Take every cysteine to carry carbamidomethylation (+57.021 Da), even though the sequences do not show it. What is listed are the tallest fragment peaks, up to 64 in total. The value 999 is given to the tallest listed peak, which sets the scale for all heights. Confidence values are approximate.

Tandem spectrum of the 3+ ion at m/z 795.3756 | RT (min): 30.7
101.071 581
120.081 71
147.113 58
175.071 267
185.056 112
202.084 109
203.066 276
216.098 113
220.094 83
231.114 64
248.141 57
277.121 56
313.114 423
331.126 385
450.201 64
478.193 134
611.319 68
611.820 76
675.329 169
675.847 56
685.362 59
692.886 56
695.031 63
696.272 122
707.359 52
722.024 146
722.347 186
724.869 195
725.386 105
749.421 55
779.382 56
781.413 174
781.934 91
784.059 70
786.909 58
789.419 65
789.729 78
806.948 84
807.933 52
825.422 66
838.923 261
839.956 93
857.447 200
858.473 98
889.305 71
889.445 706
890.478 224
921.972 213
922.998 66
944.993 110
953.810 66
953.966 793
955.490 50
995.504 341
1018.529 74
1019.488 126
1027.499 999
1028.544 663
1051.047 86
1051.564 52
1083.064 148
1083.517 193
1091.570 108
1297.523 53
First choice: DSQFETDIVQRM(ox)EQETQRK
Confidence: confident, 99%
Runners-up: none found
Calculated monoisotopic mass: 2383.1074 Da | Mass error: -1.0 ppm | Source protein: A-kinase anchor protein 9 (AKAP9, Q99996) | Taxon: Homo sapiens | Precursor neutral mass: 2383.105 Da
Annotated peaks:
101.071 581 imm. Q
120.081 71 imm. F
147.113 58 y1
175.071 267 a2
185.056 112 b2-H2O
202.084 109 ?
203.066 276 b2
216.098 113 SQ internal
220.094 83 ?
231.114 64 ?
248.141 57 ?
277.121 56 ?
313.114 423 b3-H2O
331.126 385 b3
450.201 64 a4
478.193 134 b4
611.319 68 ?
611.820 76 ?
675.329 169 y10 2+
675.847 56 ?
685.362 59 ?
692.886 56 ?
695.031 63 ?
696.272 122 ?
707.359 52 ?
722.024 146 ?
722.347 186 ?
724.869 195 y11 2+
725.386 105 ?
749.421 55 ?
779.382 56 ?
781.413 174 y12 2+
781.934 91 ?
784.059 70 ?
786.909 58 ?
789.419 65 y6
789.729 78 ?
806.948 84 ?
807.933 52 ?
825.422 66 ?
838.923 261 y13 2+
839.956 93 ?
857.447 200 y14-CH4SO 2+
858.473 98 ?
889.305 71 ?
889.445 706 y14 2+
890.478 224 ?
921.972 213 y15-CH4SO 2+
922.998 66 ?
944.993 110 ?
953.810 66 ?
953.966 793 y15 2+
955.490 50 ?
995.504 341 y16-CH4SO 2+
1018.529 74 ?
1019.488 126 ?
1027.499 999 y16 2+
1028.544 663 ?
1051.047 86 ?
1051.564 52 ?
1083.064 148 ?
1083.517 193 ?
1091.570 108 ?
1297.523 53 ?

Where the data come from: Species sampled: Homo sapiens. Digestion enzyme: trypsin. Fragmentation method: HCD.